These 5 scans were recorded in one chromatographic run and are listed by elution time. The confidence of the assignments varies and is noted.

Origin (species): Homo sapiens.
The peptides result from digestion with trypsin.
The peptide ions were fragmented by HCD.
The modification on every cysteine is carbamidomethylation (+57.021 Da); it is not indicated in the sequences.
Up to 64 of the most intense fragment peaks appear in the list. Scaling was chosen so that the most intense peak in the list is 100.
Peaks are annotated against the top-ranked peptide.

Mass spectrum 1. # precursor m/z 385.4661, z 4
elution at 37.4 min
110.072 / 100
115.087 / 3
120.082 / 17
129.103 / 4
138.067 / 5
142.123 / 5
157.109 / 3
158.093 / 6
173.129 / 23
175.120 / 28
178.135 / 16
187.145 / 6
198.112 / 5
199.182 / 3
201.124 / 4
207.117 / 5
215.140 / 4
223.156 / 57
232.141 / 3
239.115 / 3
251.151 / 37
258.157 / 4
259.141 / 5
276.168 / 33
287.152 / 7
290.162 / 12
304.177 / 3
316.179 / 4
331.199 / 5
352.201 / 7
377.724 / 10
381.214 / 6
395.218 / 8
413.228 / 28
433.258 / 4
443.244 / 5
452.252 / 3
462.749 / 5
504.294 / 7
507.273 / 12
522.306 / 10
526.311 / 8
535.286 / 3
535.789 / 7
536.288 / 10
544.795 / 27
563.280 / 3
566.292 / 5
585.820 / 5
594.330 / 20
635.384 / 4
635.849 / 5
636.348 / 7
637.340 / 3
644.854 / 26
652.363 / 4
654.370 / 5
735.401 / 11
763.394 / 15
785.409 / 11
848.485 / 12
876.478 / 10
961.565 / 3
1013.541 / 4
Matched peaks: 175.12 is y1, 276.17 is y2, 413.23 is y3, 207.12 is y3^2, 526.31 is y4, 654.37 is y5, 785.41 is y6, 544.80 is y8^2, 594.33 is y9^2, 644.85 is y10^2, 251.15 is b2, 352.20 is b3, 377.72 is b6^2, 443.24 is b7^2, 1013.54 is b8, 507.27 is b8^2, 157.11 is y1-H2O, 158.09 is y1-NH3, 258.16 is y2-H2O, 259.14 is y2-NH3, 395.22 is y3-H2O, 198.11 is y3-H2O^2, 637.34 is y5-NH3, 462.75 is y7-NH3^2, 535.79 is y8-H2O^2, 585.82 is y9-NH3^2, 635.85 is y10-H2O^2, 433.26 is b4-H2O, 223.16 is a2, 381.21 is precursor-NH3^4, 173.13 is internal TV-CO, 187.15 is internal IT-CO, 201.12 is internal TV, 215.14 is internal IT, 239.12 is internal HT, 304.18 is internal FR, 504.29 is internal TVFR, 563.28 is internal FRMQ, 110.07 is Imm-H, 120.08 is Imm-F, 636.35 is y10-H2O^2 iso1
Peptide candidates:
- HITVFRMQLHTR - 99%

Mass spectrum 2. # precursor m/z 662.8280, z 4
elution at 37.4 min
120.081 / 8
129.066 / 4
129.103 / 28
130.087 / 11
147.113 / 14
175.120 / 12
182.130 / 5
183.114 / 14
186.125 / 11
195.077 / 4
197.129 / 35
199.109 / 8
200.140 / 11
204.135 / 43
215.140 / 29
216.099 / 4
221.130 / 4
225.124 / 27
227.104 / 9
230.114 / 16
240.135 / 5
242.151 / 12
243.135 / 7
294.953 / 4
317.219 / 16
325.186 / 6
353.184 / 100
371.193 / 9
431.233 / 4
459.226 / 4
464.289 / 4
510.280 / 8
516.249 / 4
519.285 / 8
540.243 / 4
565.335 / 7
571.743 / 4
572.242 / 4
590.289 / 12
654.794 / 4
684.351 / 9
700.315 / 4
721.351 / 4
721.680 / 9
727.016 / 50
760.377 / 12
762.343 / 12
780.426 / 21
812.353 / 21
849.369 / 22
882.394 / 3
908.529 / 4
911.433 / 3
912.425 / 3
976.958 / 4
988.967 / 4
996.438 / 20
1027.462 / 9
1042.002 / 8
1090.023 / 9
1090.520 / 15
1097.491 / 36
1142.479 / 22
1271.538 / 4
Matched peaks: 147.11 is y1, 204.14 is y2, 317.22 is y3, 464.29 is y4, 565.34 is y5, 780.43 is y7, 908.53 is y8, 519.29 is y9^2, 684.35 is y12^2, 1090.02 is y19^2, 727.02 is y19^3, 243.14 is b2, 371.19 is b3, 129.10 is y1-H2O, 130.09 is y1-NH3, 186.13 is y2-H2O, 510.28 is y9-H2O^2, 225.12 is b2-H2O, 353.18 is b3-H2O, 215.14 is a2, 197.13 is internal VP, 199.11 is internal PE-CO, 216.10 is internal SQ, 227.10 is internal PE, 230.11 is internal QT, 242.15 is internal LQ, 325.19 is internal QVP, 120.08 is Imm-F, 1090.52 is y19^2 iso1
Peptide candidates:
- ELQVPEENRADSQDEKSQTFLGK - 99%

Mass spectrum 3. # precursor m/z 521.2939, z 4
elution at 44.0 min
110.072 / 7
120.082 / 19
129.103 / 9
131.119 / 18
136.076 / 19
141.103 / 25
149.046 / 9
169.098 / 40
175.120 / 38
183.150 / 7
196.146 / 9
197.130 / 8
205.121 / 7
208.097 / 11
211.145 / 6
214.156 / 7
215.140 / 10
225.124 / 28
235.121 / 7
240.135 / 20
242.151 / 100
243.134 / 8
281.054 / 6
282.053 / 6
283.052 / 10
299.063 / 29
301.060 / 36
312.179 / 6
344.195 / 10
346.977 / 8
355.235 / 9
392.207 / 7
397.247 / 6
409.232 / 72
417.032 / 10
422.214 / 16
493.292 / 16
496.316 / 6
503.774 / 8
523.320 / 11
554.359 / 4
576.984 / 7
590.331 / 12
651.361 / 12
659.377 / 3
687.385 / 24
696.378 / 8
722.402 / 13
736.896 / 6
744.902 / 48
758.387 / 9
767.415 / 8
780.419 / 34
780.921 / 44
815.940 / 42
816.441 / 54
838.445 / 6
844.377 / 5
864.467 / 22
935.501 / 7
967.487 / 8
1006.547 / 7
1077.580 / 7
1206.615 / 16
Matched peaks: 175.12 is y1, 312.18 is y2, 409.23 is y3, 205.12 is y3^2, 651.36 is y5, 722.40 is y6, 864.47 is y8, 696.38 is y12^2, 744.90 is y13^2, 780.42 is y14^2, 815.94 is y15^2, 242.15 is b2, 355.24 is b3, 523.32 is b5, 780.92 is b15^2, 392.21 is y3-NH3, 225.12 is b2-NH3, 214.16 is a2, 141.10 is internal PA-CO, 169.10 is internal PA, 183.15 is internal IP-CO, 211.15 is internal IP, 215.14 is internal EI-CO, 235.12 is internal PH, 240.14 is internal PAA, 243.13 is internal EI, 110.07 is Imm-H, 816.44 is y15^2 iso1
Peptide candidates:
- IQIPAAPIREEAAAEIPHR - 99%

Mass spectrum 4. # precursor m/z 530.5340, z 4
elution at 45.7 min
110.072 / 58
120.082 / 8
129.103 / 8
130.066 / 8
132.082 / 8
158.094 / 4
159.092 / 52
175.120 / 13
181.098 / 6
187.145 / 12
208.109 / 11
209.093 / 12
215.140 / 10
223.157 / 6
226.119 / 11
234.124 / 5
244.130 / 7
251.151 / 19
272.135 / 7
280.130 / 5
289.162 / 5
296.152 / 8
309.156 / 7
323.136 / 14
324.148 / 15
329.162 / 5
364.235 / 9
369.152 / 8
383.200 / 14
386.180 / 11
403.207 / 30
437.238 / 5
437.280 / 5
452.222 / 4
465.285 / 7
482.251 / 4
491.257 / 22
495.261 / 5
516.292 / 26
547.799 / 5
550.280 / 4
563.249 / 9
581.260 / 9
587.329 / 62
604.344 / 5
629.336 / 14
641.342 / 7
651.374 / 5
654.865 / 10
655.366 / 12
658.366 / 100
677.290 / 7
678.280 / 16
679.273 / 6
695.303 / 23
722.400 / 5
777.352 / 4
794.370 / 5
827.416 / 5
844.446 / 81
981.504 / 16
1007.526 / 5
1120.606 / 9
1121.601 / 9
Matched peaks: 175.12 is y1, 289.16 is y2, 403.21 is y3, 516.29 is y4, 587.33 is y5, 658.37 is y6, 844.45 is y7, 981.50 is y8, 491.26 is y8^2, 547.80 is y9^2, 604.34 is y10^2, 654.87 is y11^2, 226.12 is b2, 158.09 is y1-NH3, 272.14 is y2-NH3, 386.18 is y3-NH3, 641.34 is y6-NH3, 827.42 is y7-NH3, 208.11 is b2-H2O, 209.09 is b2-NH3, 323.14 is b3-H2O, 581.26 is b5-NH3, 695.30 is b6-NH3, 794.37 is b7-NH3, 1007.53 is b9-H2O, 1120.61 is b10-H2O, 629.34 is b11-H2O^2, 187.15 is internal TL-CO, 215.14 is internal TL, 223.16 is internal LH-CO, 244.13 is internal DK, 251.15 is internal LH, 296.15 is internal HW-CO, 324.15 is internal HW, 329.16 is internal WAA, 364.24 is internal LLH, 465.29 is internal TLLH, 110.07 is Imm-H, 159.09 is Imm-W, 655.37 is y11^2 iso1, 1121.60 is b10-H2O iso1
Peptide candidates:
- QPDKENVTLLHWAAINNR - 99%

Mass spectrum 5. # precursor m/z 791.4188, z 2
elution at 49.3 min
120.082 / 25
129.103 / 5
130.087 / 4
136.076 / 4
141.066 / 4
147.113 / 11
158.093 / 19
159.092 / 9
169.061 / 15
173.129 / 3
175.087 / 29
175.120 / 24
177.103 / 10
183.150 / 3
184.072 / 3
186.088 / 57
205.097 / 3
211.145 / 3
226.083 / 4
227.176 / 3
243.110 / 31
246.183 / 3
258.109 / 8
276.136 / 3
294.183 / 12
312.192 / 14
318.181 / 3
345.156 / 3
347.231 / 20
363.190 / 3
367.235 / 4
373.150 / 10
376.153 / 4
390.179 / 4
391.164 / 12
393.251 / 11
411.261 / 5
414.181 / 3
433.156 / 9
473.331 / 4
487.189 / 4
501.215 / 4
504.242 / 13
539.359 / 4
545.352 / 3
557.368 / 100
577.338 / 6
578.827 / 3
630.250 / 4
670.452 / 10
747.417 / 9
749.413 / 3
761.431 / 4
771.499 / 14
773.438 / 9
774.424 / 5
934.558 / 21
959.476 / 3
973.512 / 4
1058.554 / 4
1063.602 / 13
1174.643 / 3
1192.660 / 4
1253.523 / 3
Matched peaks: 147.11 is y1, 246.18 is y2, 347.23 is y3, 557.37 is y5, 670.45 is y6, 771.50 is y7, 934.56 is y8, 1063.60 is y9, 186.09 is b2, 243.11 is b3, 390.18 is b4, 129.10 is y1-H2O, 130.09 is y1-NH3, 539.36 is y5-H2O, 1174.64 is y10-NH3, 169.06 is b2-NH3, 226.08 is b3-NH3, 373.15 is b4-NH3, 501.22 is b5-NH3, 630.25 is b6-NH3, 158.09 is a2, 177.10 is internal GF-CO, 183.15 is internal IP-CO, 205.10 is internal GF, 211.15 is internal IP, 258.11 is internal QE, 276.14 is internal FQ, 294.18 is internal TIP-H2O, 312.19 is internal TIP, 411.26 is internal PITV, 120.08 is Imm-F, 136.08 is Imm-Y
Peptide candidates:
- NAGFQEYTIPITVK at M+1 - 65%
- NAGFQ[+0.9840]EYTIPITVK - 25%